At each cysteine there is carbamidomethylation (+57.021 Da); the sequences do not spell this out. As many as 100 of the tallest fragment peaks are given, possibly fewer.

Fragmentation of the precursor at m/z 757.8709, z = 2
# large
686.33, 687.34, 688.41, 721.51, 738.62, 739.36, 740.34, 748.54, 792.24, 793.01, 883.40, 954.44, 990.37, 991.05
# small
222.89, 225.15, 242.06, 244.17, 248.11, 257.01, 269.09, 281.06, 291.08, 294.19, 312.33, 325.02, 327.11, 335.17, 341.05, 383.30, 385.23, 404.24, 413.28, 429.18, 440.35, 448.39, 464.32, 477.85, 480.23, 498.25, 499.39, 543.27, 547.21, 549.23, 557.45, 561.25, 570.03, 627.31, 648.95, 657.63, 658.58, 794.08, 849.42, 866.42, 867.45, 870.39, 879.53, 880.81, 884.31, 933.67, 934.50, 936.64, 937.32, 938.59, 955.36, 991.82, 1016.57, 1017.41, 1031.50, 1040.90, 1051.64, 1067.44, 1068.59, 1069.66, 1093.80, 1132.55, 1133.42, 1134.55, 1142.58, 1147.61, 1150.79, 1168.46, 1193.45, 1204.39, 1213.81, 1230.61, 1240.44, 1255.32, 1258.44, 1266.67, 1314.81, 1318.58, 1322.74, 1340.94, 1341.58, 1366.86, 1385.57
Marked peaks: 383.30 = y3, 498.25 = y4, 627.31 = y5, 883.40 = y7, 954.44 = y8, 477.85 = y8²⁺, 1067.44 = y9, 657.63 = y11²⁺, 561.25 = b5, 1017.41 = b9, 1132.55 = b10, 294.19 = y2-H2O, 480.23 = y4-H2O, 866.42 = y7-NH3, 937.32 = y8-NH3, 648.95 = y11-H2O²⁺, 543.27 = b5-H2O, 870.39 = b8-H2O, 1322.74 = b12-H2O, 748.54 = p-H2O²⁺, 884.31 = y7 isotope, 955.36 = y8 isotope, 1068.59 = y9 isotope
Assignment: LSGW[Trp->Kynurenin]LAQQEDAHR (confidence 85%)
Mods: oxidation to kynurenine on W4; Monoisotopic mass: 1513.7274 Da; Protein match: Patatin-like phospholipase domain-containing protein 6 (PNPLA6, Q8IY17); Neutral mass: 1513.727 Da; Stretches of unproven order: L1-S2, G3-W4, A11-R13

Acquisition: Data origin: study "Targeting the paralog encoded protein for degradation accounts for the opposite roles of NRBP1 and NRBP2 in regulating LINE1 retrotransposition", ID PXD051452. This sample is of Homo sapiens origin. Recorded for this sample: strain: MCF-7; material: cells; extract: immunoprecipitate, in-gel trypsin digest. Protein digestion was performed with trypsin. MS2 resolution: low (0.5 m/z tolerance).